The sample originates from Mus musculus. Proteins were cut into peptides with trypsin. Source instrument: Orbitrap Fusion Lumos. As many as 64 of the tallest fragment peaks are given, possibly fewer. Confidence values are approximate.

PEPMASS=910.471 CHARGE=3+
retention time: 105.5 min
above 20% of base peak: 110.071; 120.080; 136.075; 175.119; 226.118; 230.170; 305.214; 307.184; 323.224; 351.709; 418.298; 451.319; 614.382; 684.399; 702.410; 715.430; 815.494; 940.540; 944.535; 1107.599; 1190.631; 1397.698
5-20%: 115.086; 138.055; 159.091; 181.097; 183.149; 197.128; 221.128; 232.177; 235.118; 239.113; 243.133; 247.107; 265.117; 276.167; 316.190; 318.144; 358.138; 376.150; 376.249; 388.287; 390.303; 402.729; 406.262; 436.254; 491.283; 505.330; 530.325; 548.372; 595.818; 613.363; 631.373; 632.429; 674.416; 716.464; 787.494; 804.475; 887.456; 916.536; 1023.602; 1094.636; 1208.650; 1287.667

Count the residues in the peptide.
The peptide has 18 residues.

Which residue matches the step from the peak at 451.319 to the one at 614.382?
Between the peaks lies a gap of 163.063, matching tyrosine (Y), for which the residue mass is 163.063.

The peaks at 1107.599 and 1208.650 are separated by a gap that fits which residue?
The gap amounts to 101.051; the matching residue is threonine (T) at residue mass 101.048.

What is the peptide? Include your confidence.
[TMTpro]-PQTALEYTFSMSEPQTYK[TMTpro]
Match confidence: high

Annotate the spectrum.
y1 = 451.32; b4 = 702.41; b6 = 944.54; b5 = 815.49; imm(Y) = 136.08; y5 = 940.54; cleaved tag = 305.21; y2 = 614.38; imm(F) = 120.08; b4-H2O = 684.40; internal PQ = 226.12; y3 = 715.43; b8-H2O = 1190.63; b7 = 1107.60; b3 = 631.37; b2 = 530.33; internal LE = 243.13; b3-H2O = 613.36; internal YT = 265.12; a4 = 674.42; internal YT-H2O = 247.11; b8 = 1208.65; a5 = 787.49; a6 = 916.54; y8 = 1287.67

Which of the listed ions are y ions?
y1, y2, y3, y5 and y8.

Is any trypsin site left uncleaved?
No.

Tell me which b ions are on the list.
b2, b3, b4, b5, b6, b7 and b8.